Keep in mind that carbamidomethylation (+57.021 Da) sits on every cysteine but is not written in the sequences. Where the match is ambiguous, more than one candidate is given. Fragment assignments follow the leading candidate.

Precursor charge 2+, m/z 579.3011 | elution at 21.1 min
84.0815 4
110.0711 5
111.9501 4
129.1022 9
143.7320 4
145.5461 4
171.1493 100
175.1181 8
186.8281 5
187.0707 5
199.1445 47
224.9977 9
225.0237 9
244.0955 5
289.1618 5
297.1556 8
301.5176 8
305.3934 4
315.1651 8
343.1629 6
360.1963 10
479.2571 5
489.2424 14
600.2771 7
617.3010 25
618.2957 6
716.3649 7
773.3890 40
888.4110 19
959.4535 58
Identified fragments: 175.1181 is y1 +R; 289.1618 is y3 +GG; 360.1963 is y4 +A; 489.2424 is y5 +E; 617.3010 is y6 +Q; 716.3649 is y7 +V; 773.3890 is y8 +G; 888.4110 is y9 +D; 959.4535 is y10 +A; 199.1445 is b2 +VV; 600.2771 is y6-NH3; 171.1493 is a2; 187.0707 is internal-AD; 343.1629 is internal-VADG
Top hit: VVADGVQEAGGR
Est. probability: 0.99
Monoisotopic mass: 1156.5836 Da | Mass error: +3.5 ppm | Intensity explained: 79% | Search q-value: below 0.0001 | Neutral mass: 1156.588 Da | Residues the ladder does not order: none

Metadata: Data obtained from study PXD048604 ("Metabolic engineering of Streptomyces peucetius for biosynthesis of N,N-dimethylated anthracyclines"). Taxon: Streptomyces peucetius subsp. caesius. Proteolytic enzyme: trypsin. Instrument: Q Exactive HF (fragmentation by HCD).